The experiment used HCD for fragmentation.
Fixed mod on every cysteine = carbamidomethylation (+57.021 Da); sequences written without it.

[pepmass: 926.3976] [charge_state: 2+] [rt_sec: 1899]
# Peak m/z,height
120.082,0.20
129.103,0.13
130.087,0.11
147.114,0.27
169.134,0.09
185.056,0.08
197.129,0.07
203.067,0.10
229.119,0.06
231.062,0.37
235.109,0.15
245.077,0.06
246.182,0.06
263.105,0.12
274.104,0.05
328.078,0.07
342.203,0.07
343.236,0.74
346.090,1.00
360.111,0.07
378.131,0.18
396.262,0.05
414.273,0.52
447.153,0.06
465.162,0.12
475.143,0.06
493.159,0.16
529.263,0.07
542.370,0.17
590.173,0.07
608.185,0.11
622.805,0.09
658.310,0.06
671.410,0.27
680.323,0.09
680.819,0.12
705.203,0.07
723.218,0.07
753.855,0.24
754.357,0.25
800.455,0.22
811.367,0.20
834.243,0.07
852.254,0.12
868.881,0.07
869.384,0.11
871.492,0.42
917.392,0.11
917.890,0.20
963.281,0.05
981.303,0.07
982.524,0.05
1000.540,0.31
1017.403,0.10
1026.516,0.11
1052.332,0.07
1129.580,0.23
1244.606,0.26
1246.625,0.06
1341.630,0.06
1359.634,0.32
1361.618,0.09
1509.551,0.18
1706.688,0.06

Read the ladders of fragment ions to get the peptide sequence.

At charge 2+, a precursor m/z of 926.3976 gives a neutral mass of 1850.781 Da.

y ladder (C-terminus first), start = water + proton (19.018):
y1 147.114: +128.096 = K
y2 246.182: +99.068 = V
y3 343.236: +97.054 = P
y4 414.273: +71.037 = A
y5 542.370: +128.097 = K
y6 671.410: +129.040 = E
y7 800.455: +129.045 = E
y8 871.492: +71.037 = A
y9 1000.540: +129.048 = E
y10 1129.580: +129.040 = E
y11 1244.606: +115.026 = D
y12 1359.634: +115.028 = D
Going from the last y ion to the whole peptide (MH+): 492.15 = a gap that this step does not resolve

We read the b series from the N-terminus, starting from a proton (1.007):
b2 231.062: +230.055 = tentatively D + D
b3 346.090: +115.028 = D
b4 493.159: +147.069 = F
b5 608.185: +115.026 = D
b6 723.218: +115.033 = D
b7 852.254: +129.036 = E
b8 981.303: +129.049 = E
b9 1052.332: +71.029 = A
b 1509.551: +457.219 = a gap that this step does not resolve
From the last b ion to the whole peptide (MH+, less water): 324.23 = a gap that this step does not resolve

That gives [230.055 Da]DFDDEEAEEKAPVK; these steps do not settle the rest.

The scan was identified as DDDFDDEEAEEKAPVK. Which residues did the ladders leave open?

230.055 Da is DD, whose residues add up to 230.054.
The whole peptide comes to 1850.769 Da, against 1850.781 measured.

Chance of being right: 99%
Identified fragments:
346.090 b3
343.236 y3
414.273 y4
871.492 y8
231.062 b2
1359.634 y12
1000.540 y9
147.114 y1
671.410 y6
1244.606 y11
754.357 y13 2+ isotope
753.855 y13 2+
1129.580 y10
800.455 y7
917.890 prec-NH3 2+
120.082 imm(F)
811.367 y14 2+
1509.551 b13
378.131 int(DDF)
542.370 y5
493.159 b4
235.109 int(DF-CO)
129.103 y1-H2O
465.162 a4
680.819 y12 2+ isotope
852.254 b7
263.105 int(DF)
869.384 y15 2+ isotope
130.087 y1-NH3
608.185 b5
917.392 prec-H2O 2+
203.067 a2
680.323 y12 2+
169.134 int(PV-CO)
622.805 y11 2+
723.218 b6
981.303 b8
1052.332 b9
197.129 int(PV)
590.173 b5-H2O
328.078 b3-H2O
868.881 y15 2+
705.203 b6-H2O
834.243 b7-H2O
475.143 b4-H2O
246.182 y2
1341.630 y12-H2O
245.077 int(DE)
982.524 y9-H2O
396.262 y4-H2O
963.281 b8-H2O